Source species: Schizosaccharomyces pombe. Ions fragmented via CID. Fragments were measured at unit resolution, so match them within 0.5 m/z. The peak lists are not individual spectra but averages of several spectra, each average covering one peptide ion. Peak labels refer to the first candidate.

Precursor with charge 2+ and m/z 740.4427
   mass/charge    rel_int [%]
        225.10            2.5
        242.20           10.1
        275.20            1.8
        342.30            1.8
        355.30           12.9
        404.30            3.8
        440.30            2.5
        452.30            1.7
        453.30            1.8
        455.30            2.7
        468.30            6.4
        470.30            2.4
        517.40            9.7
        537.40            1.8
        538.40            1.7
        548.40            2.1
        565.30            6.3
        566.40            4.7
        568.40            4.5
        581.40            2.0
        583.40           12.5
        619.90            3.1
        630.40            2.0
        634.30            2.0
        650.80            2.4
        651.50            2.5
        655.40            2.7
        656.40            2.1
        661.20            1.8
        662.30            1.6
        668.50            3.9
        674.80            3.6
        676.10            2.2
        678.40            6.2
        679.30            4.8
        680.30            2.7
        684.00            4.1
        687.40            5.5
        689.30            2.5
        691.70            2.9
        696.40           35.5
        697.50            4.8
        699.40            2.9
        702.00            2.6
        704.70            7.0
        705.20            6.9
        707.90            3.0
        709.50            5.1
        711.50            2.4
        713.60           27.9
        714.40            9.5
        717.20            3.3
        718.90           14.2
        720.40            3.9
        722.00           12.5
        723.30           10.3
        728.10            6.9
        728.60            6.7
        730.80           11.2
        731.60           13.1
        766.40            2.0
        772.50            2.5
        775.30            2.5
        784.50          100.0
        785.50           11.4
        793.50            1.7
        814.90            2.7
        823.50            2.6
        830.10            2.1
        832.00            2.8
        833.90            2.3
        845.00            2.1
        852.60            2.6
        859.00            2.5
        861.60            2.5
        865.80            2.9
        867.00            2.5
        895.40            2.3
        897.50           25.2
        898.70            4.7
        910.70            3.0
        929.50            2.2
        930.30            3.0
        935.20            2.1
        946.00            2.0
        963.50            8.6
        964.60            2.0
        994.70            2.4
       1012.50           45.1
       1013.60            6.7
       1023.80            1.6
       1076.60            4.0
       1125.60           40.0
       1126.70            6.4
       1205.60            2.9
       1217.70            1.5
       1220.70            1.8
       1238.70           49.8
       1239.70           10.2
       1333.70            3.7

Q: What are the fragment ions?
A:
275.20 → y_3 +GAK
404.30 → y_4 +E
517.40 → y_5 +I
630.40 → y_6 +I
687.40 → y_7 +G
784.50 → y_8 +P
897.50 → y_9 +L
1012.50 → y_10 +D
1125.60 → y_11 +L
1238.70 → y_12 +I
242.20 → b_2 +IQ
355.30 → b_3 +I
468.30 → b_4 +L
583.40 → b_5 +D
696.40 → b_6 +L
793.50 → b_7 +P
963.50 → b_9 +GI
1076.60 → b_10 +I
1205.60 → b_11 +E
1333.70 → b_13 +GA
766.40 → y_8-H2O
1220.70 → y_12-H2O
225.10 → b_2-NH3
565.30 → b_5-H2O
678.40 → b_6-H2O
668.50 → a_6
731.60 → prec-H2O++
697.50 → b_6 M+1
785.50 → y_8 M+1
964.60 → b_9 M+1
1013.60 → y_10 M+1
1126.70 → y_11 M+1
1239.70 → y_12 M+1

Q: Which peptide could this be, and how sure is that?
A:
1) IQILDLPGIIEGAK, probability 99%

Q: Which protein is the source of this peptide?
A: Uncharacterized GTP-binding protein C9.07c (SPAC9.07c, Q9UT21), residues 112 to 125.

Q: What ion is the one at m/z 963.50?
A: m/z 963.50 is due to b_9, that is, the first 9 residues (IQILDLPGI), charge 1+.

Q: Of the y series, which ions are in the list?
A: y3, y4, y5, y6, y7, y8, y9, y10, y11 and y12.